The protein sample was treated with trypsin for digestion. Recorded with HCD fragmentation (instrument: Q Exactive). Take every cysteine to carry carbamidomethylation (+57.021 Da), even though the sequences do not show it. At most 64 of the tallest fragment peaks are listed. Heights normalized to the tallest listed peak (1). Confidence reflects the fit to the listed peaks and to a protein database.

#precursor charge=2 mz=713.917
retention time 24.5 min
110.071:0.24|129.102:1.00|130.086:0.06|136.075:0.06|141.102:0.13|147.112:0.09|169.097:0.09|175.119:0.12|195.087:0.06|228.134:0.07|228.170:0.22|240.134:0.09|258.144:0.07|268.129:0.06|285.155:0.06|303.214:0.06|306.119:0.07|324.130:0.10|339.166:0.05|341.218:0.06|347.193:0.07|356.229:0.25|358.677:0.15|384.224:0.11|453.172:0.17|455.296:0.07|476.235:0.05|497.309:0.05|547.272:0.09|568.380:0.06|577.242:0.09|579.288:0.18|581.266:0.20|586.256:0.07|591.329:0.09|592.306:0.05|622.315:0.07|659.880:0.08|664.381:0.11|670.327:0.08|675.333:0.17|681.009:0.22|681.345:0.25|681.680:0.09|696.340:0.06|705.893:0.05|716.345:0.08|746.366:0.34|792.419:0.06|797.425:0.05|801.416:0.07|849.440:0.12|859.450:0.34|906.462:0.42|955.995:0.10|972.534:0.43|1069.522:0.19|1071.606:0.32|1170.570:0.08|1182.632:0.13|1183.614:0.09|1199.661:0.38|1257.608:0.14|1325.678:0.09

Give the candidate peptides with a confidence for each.
VKQVLLAQAEAEK, high, 99%

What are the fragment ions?
147.112 y1, 347.193 y3, 476.235 y4, 547.272 y5, 675.333 y6, 746.366 y7, 859.450 y8, 972.534 y9, 1071.606 y10, 1199.661 y11, 664.381 y12^2, 228.170 b2, 356.229 b3, 455.296 b4, 568.380 b5, 129.102 y1-18, 130.086 y1-17, 258.144 y2-18, 1182.632 y11-17, 591.329 y11-18^2, 341.218 int QVL, 384.224 int LAQA

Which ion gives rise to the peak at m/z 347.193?
The peak at m/z 347.193 is the ion y3, which here means the last 3 residues (AEK), charge 1+.

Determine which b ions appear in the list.
b2, b3, b4 and b5.

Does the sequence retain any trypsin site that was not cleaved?
No cut occurred after K2, so the count is 1.

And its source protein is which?
Flotillin-2 (FLOT2, Q14254), residues 306 to 318.